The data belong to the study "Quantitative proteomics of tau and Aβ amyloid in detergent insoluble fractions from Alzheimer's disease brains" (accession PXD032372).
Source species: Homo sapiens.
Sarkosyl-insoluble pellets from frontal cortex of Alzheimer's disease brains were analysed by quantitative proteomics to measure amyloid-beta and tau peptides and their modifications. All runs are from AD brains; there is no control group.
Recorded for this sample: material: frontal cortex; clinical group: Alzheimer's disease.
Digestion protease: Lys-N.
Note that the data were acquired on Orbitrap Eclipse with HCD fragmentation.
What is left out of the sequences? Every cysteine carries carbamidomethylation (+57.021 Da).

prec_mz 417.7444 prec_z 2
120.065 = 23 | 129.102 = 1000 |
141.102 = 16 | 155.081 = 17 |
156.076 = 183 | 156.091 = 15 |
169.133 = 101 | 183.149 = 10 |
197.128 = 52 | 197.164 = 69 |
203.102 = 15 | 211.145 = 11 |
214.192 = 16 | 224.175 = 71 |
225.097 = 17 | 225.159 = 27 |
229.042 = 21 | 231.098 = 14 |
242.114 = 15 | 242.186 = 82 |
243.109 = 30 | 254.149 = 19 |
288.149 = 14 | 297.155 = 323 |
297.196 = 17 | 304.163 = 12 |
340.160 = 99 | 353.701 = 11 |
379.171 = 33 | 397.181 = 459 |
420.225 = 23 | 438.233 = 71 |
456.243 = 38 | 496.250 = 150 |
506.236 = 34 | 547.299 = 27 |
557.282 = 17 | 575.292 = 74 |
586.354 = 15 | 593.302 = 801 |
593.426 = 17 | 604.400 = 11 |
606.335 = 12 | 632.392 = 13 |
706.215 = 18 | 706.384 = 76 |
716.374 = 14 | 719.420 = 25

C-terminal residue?
H, histidine.

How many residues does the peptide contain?
The peptide has 8 residues.

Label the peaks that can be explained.
156.08 (y1 +H); 243.11 (y2 +S); 340.16 (y3 +P); 397.18 (y4 +G); 496.25 (y5 +V); 593.30 (y6 +P); 297.16 (y6^2+); 706.38 (y7 +L); 353.70 (y7^2+); 242.19 (b2 +KL); 225.10 (y2-H2O); 379.17 (y4-H2O); 575.29 (y6-H2O); 288.15 (y6-H2O^2+); 224.18 (b2-H2O); 225.16 (b2-NH3); 211.15 (b4-NH3^2+); 214.19 (a2); 155.08 (internal-GP); 169.13 (internal-PV-CO); 197.13 (internal-PV); 242.11 (internal-GPS); 254.15 (internal-PVG); 438.23 (internal-PVGPS)

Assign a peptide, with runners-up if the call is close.
KLPVGPSH
ID confidence: 0.99

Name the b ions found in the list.
b2.